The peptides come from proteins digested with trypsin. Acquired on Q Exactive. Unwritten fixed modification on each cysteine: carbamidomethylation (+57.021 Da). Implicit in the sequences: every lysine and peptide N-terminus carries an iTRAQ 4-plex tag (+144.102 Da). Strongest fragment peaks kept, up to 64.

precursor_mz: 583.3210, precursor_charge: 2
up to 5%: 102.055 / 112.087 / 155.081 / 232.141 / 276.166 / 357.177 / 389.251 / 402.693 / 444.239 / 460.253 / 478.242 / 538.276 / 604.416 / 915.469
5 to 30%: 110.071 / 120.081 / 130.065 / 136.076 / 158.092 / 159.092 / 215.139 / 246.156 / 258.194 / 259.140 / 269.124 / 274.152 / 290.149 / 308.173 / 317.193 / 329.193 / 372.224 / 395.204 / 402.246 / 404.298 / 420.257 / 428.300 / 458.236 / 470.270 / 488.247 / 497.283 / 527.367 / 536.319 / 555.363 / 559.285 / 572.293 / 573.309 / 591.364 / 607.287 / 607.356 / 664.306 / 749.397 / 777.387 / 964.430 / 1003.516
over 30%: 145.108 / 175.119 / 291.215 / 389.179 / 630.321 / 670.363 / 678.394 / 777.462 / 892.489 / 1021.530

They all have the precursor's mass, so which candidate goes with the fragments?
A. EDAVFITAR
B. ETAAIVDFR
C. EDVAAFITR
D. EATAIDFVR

Choose C, EDVAAFITR.

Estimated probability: 99%
Peak labels: 389.179 [b2], 175.119 [y1], 777.462 [y7], 892.489 [y8], 630.321 [b5], 678.394 [y6], 145.108 [intact tag], 120.081 [F immonium], 559.285 [b4], 607.356 [y5], 259.140 [y2-NH3], 488.247 [b3], 274.152 [b1], 246.156 [a1], 777.387 [b6], 158.092 [y1-NH3], 536.319 [y4], 749.397 [a6], 372.224 [y3-NH3], 290.149 [int(AAF)], 215.139 [int(IT)], 276.166 [y2], 112.087 [R-NH3 immonium], 357.177 [int(DVAA)], 102.055 [E immonium], 389.251 [y3], 460.253 [a3]